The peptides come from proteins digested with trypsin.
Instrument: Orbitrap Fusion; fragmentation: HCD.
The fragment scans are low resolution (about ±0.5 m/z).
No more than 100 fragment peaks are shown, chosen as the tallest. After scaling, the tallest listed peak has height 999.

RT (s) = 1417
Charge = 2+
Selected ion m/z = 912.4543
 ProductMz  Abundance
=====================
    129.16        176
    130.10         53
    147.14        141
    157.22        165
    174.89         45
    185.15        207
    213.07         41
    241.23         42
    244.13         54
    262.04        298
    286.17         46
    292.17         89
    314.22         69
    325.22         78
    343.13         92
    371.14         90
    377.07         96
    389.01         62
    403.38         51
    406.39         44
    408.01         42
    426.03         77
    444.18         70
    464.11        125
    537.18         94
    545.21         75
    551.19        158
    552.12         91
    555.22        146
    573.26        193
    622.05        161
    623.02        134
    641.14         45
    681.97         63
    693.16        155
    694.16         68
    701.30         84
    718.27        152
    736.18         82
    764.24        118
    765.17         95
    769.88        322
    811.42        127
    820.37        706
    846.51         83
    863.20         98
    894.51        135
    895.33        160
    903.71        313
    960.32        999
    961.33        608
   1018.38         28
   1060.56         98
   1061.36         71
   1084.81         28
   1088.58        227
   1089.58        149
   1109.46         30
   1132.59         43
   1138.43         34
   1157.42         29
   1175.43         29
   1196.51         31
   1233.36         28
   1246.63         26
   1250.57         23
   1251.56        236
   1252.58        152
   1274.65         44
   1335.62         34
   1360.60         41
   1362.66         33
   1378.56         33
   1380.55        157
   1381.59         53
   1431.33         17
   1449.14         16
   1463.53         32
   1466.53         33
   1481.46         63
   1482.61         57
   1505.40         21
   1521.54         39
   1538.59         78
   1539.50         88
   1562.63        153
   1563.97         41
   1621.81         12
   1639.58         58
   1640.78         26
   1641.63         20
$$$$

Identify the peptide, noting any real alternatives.
1. ALTGTEYKPVAAASSDDK (99%)

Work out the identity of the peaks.
y1-H2O+: 129.16
y1+: 147.14
a2+: 157.22
b2+: 185.15
y2-H2O+: 244.13
y2+: 262.04
b3+: 286.17
b4-H2O+: 325.22
b4+: 343.13
y3+: 377.07
b5-H2O+: 426.03
b5+: 444.18
y4+: 464.11
a6+: 545.21
y5+: 551.19
b6-H2O+: 555.22
b6+: 573.26
y6+: 622.05
y7+: 693.16
y7+ M+1: 694.16
b7-H2O+: 718.27
b7+: 736.18
y8+: 764.24
y15++: 769.88
y16-H2O++: 811.42
y16++: 820.37
y9+: 863.20
precursor-H2O++: 903.71
y10+: 960.32
b10+: 1060.56
b10+ M+1: 1061.36
y11+: 1088.58
y11+ M+1: 1089.58
y12+: 1251.56
y12+ M+1: 1252.58
b14+: 1360.60
y13-H2O+: 1362.66
y13+: 1380.55
y13+ M+1: 1381.59
y14-H2O+: 1463.53
y15-NH3+: 1521.54
y15+: 1538.59
y15+ M+1: 1539.50
b16+: 1562.63
y16-H2O+: 1621.81
y16+: 1639.58

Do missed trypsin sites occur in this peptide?
No, none.

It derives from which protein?
Bifunctional glutamate/proline--tRNA ligase (eprs1.L, A0A8J1KP01), residues 1217 to 1234.

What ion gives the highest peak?
m/z 960.32 corresponds to y10+, i.e. the last 10 residues (PVAAASSDDK), charge 1+.

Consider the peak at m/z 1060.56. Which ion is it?
The signal at m/z 1060.56 is annotated b10+: the first 10 residues (ALTGTEYKPV), charge 1+.